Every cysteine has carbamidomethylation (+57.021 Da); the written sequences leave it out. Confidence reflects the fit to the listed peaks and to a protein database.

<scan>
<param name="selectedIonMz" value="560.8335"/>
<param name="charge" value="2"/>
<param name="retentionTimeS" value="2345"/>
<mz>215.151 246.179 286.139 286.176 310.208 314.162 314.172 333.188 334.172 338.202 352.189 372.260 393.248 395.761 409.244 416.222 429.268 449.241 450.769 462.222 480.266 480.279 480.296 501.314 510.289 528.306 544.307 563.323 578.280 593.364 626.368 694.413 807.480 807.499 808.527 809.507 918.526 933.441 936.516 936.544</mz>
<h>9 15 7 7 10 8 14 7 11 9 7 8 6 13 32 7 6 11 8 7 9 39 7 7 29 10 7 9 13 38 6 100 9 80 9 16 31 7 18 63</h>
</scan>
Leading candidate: ALELTIAYVK (99%)
PTMs: none
Elemental formula: C53H89N11O15
Cleavages seen: 7 of 9
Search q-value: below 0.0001
Protein: Acyl-[acyl-carrier-protein] dehydrogenase MbtN (CCNA_00077, A0A0H3C2N9)
Observed mass: 1119.652 Da
Peak assignments: 246.179 (y2) | 409.244 (y3) | 480.279 (y4) | 593.364 (y5) | 694.413 (y6) | 807.499 (y7) | 936.544 (y8) | 314.172 (b3) | 528.306 (b5) | 918.526 (y8-18) | 510.289 (b5-18) | 286.176 (a3) | 449.241 (int TIAY)

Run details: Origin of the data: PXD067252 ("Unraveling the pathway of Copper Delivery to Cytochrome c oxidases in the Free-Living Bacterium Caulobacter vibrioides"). The sample material stems from Caulobacter vibrioides NA1000. Sample details: strain: NA1000; material: whole cells. The protease used was trypsin. Instrument used: timsTOF Pro.